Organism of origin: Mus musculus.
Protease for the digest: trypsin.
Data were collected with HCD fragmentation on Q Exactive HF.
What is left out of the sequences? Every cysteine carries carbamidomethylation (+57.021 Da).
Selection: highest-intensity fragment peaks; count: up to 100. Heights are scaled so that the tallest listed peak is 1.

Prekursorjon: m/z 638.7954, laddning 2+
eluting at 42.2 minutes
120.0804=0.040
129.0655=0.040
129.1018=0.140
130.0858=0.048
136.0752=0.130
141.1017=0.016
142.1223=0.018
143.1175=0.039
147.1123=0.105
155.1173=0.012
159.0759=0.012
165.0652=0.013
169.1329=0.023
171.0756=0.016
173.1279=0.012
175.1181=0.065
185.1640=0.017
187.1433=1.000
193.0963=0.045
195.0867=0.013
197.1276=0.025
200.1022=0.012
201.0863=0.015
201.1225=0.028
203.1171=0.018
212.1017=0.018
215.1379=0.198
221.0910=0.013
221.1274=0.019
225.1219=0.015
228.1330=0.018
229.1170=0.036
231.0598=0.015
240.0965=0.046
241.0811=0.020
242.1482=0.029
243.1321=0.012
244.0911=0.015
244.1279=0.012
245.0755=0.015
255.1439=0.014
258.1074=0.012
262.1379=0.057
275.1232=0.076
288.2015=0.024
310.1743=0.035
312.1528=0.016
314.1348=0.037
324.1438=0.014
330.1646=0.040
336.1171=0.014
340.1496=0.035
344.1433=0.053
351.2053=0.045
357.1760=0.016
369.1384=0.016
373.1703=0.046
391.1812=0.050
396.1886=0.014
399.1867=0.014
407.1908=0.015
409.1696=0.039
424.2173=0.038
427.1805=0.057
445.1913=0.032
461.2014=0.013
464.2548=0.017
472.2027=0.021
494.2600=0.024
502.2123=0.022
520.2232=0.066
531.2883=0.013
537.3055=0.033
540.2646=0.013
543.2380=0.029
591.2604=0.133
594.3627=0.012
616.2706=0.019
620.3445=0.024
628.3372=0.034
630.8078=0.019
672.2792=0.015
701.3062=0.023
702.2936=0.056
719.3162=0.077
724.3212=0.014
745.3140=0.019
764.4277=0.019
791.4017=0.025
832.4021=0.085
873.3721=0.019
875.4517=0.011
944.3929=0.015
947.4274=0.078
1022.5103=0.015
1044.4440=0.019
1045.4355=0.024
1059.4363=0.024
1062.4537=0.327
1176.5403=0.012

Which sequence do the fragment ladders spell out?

Precursor m/z = 638.7954, charge = 2+, neutral mass = 1275.576 Da.

y ladder, read from the C-terminal end, beginning with water plus a proton (19.018):
y1 147.1123: +128.0945 = K
y2 262.1379: +115.0256 = D
y3 391.1812: +129.0433 = E
y4 520.2232: +129.0420 = E
y5 591.2604: +71.0372 = A
y6 719.3162: +128.0558 = Q
y7 832.4021: +113.0859 = L/I
y8 947.4274: +115.0253 = D
y9 1062.4537: +115.0263 = D
Taking the last y ion from MH+ leaves 214.13 = a gap (could be L/I + T, in either order)

The b ladder begins at 1.007 (a proton) and is read from the N-terminus:
b2 215.1379: +214.1306 = a gap (could be L/I + T, in either order)
b3 330.1646: +115.0267 = D
b4 445.1913: +115.0267 = D

Combined: (214.1306 Da)DDLQAEEDK. These steps give only the mass of each gap. L = Leu or Ile.

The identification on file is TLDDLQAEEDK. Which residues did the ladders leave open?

214.1306 Da is TL, whose residues add up to 214.132.
Peptide mass: 1275.583 Da (calculated).

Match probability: 99%
Fragment annotation: 147.1123 y1; 262.1379 y2; 391.1812 y3; 520.2232 y4; 591.2604 y5; 719.3162 y6; 832.4021 y7; 947.4274 y8; 1062.4537 y9; 215.1379 b2; 330.1646 b3; 445.1913 b4; 129.1018 y1-H2O; 130.0858 y1-NH3; 244.1279 y2-H2O; 373.1703 y3-H2O; 502.2123 y4-H2O; 701.3062 y6-H2O; 702.2936 y6-NH3; 1044.4440 y9-H2O; 1045.4355 y9-NH3; 197.1276 b2-H2O; 312.1528 b3-H2O; 427.1805 b4-H2O; 540.2646 b5-H2O; 187.1433 a2; 200.1022 int QA; 201.0863 int AE; 201.1225 int LD-CO; 229.1170 int LD; 231.0598 int DD; 242.1482 int LQ; 245.0755 int ED; 344.1433 int LDD; 357.1760 int DLQ; 472.2027 int DDLQ